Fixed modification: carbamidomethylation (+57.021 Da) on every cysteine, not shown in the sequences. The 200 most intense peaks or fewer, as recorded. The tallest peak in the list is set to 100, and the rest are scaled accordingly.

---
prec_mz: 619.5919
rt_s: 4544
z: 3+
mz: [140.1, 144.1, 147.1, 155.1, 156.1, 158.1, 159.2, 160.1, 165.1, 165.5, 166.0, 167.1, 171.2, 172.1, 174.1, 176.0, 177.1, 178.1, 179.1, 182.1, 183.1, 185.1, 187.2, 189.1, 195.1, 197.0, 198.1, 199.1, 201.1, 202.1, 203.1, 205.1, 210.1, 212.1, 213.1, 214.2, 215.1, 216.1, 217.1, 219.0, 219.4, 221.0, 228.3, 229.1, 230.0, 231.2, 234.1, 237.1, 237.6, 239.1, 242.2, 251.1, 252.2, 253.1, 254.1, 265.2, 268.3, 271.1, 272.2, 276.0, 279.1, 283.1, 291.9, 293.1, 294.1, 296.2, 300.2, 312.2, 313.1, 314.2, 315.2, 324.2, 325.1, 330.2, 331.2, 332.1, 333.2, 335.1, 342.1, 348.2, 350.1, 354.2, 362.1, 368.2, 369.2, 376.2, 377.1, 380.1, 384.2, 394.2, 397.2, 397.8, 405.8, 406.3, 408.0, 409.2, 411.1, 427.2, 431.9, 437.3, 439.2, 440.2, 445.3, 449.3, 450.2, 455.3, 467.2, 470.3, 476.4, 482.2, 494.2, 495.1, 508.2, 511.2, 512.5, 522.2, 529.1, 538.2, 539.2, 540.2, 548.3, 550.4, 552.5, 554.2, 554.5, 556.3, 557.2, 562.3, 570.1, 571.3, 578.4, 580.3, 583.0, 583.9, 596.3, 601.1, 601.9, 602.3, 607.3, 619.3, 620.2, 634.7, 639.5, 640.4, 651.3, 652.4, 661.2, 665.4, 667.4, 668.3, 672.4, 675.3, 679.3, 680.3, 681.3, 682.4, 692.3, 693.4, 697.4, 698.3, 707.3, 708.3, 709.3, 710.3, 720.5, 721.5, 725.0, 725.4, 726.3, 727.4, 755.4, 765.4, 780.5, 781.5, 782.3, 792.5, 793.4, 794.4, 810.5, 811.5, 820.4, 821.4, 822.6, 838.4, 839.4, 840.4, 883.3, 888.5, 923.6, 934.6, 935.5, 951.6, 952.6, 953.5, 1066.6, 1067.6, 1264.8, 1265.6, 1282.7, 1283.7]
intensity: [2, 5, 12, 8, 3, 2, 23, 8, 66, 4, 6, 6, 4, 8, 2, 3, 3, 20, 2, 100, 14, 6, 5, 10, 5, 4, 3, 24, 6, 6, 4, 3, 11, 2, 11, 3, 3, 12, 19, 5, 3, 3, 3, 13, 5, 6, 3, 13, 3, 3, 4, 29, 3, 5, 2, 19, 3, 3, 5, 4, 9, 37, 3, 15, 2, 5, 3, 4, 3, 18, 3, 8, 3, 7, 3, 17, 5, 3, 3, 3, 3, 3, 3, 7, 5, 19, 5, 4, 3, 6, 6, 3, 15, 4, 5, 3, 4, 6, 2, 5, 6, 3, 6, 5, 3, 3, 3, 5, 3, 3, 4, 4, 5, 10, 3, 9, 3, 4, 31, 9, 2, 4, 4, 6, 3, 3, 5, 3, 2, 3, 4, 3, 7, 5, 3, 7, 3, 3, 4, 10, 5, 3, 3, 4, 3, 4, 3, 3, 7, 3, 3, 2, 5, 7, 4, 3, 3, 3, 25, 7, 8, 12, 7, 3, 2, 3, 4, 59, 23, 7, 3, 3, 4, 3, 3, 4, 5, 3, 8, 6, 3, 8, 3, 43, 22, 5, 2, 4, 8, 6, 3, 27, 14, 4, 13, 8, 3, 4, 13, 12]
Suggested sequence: GNDDHWIIDTDYETY (high)
Modified residues: none
Molecular formula: C82H109N19O31
Monoisotopic mass: 1855.7537 Da
Backbone bonds with an ion: 8 of 14
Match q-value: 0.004
Observed mass: 1855.754 Da
Peak identities: 155.1 = b2-NH3 | 159.2 = immonium W | 165.1 = y1-NH3 | 172.1 = b2 | 182.1 = y1 | 265.2 = y2-H2O | 283.1 = y2 | 511.2 = a5 | 522.2 = b5-NH3 | 539.2 = b5 | 540.2 = b5 iso1 | 708.3 = b6-NH3 | 709.3 = b6-NH3 iso1 | 725.4 = b6 | 726.3 = b6 iso1 | 838.4 = b7 or b14++ | 951.6 = b8 | 952.6 = b8 iso1 | 1066.6 = b9 | 1067.6 = b9 iso1 | 1282.7 = b11 | 1283.7 = b11 iso1

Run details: For digestion, trypsin was used. The data were collected using HCD fragmentation. Fragment masses are of low resolution, good to about 0.5 m/z.